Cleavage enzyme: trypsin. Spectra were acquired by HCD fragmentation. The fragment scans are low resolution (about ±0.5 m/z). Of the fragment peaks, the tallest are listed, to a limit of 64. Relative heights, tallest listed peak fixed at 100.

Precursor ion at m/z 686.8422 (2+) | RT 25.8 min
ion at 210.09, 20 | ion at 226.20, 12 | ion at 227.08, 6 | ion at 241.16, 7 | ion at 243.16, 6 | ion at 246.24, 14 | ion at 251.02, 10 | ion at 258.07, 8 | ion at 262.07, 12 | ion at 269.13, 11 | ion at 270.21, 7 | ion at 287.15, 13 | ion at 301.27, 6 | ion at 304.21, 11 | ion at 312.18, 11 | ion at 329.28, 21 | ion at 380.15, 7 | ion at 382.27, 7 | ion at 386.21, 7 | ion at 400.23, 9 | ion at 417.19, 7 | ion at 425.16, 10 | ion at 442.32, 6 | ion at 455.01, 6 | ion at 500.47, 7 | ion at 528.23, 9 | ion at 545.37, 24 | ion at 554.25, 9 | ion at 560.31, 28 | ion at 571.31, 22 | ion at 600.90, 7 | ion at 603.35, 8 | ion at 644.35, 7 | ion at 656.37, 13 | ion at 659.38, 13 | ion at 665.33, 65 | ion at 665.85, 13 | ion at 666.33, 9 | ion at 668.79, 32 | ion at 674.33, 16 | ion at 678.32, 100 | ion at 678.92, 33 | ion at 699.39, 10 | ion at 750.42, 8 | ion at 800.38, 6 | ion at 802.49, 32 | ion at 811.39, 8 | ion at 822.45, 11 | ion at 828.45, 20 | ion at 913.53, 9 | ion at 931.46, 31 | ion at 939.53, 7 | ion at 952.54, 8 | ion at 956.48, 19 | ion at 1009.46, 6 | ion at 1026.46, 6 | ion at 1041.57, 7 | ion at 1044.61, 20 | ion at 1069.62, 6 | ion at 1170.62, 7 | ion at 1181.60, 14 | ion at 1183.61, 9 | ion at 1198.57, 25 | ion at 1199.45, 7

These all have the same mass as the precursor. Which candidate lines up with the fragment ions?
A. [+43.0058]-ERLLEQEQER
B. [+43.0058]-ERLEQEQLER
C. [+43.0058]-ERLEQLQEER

B fits best. Matched b and y ions by option: 8 for A, 16 for B and 12 for C.

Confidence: 90%
What each peak is: 304.21 [y2+]; 417.19 [y3+]; 545.37 [y4+]; 674.33 [y5+]; 802.49 [y6+]; 931.46 [y7+]; 1044.61 [y8+]; 600.90 [y9++]; 329.28 [b2+]; 442.32 [b3+]; 571.31 [b4+]; 699.39 [b5+]; 828.45 [b6+]; 956.48 [b7+]; 1069.62 [b8+]; 1198.57 [b9+]; 287.15 [y2-NH3+]; 400.23 [y3-NH3+]; 528.23 [y4-NH3+]; 656.37 [y5-H2O+]; 913.53 [y7-H2O+]; 1183.61 [y9-NH3+]; 312.18 [b2-NH3+]; 425.16 [b3-NH3+]; 554.25 [b4-NH3+]; 811.39 [b6-NH3+]; 939.53 [b7-NH3+]; 1181.60 [b9-NH3+]; 301.27 [a2+]; 800.38 [a6+]; 1041.57 [a8+]; 1170.62 [a9+]; 678.32 [precursor-H2O++]; 1199.45 [b9+ iso1]